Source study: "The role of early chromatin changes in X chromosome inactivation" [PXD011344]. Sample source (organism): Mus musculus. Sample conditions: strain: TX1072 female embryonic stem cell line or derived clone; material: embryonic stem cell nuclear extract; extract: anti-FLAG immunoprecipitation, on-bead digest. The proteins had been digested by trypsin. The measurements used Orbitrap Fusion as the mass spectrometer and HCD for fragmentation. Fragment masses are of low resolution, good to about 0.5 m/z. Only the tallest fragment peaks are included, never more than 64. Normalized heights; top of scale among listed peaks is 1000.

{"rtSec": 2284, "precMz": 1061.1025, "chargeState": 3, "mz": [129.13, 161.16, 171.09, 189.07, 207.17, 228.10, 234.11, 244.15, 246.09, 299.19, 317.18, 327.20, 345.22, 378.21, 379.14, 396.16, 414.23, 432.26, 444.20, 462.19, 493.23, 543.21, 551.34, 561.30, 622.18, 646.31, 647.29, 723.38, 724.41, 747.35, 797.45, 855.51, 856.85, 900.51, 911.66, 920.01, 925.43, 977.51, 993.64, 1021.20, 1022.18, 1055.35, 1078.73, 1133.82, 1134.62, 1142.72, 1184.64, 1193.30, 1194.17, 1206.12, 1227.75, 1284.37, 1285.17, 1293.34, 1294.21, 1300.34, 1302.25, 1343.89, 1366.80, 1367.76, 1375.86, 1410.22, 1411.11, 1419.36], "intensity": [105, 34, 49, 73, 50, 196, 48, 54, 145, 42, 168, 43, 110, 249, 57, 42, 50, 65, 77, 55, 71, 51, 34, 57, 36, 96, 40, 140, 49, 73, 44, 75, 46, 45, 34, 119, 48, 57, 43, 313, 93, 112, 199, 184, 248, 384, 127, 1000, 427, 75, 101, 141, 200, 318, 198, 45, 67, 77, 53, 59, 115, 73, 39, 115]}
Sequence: STGVSFW[Dioxidation]TQDSDENEQERQSDTEDGSSK - strong, 90%
Mods: dioxidation on W7; Elemental formula: C126H189N37O60; Monoisotopic mass: 3180.2875 Da; Precursor mass error: -0.6 ppm; Explained intensity: 61%; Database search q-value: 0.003; Measured neutral mass: 3180.286 Da
Peak labels:
mz,ion
129.13,y1-H2O
171.09,b2-H2O
189.07,b2
228.10,b3-H2O
234.11,y2
246.09,b3
317.18,a4
327.20,b4-H2O
345.22,b4
378.21,y4
379.14,y4 isotope
414.23,b5-H2O
432.26,b5
493.23,y5
551.34,a6
561.30,b6-H2O
622.18,y6
723.38,y7
724.41,y7 isotope
797.45,b7
855.51,y15 2+
920.01,y16 2+
925.43,y9
977.51,y17 2+
1021.20,y18 2+
1055.35,parent-H2O 3+
1078.73,y19 2+
1133.82,y20-H2O 2+ or y20-NH3 2+
1142.72,y20 2+
1193.30,y21 2+
1302.25,y22 2+
1375.86,y23 2+
1410.22,y24-H2O 2+
1419.36,y24 2+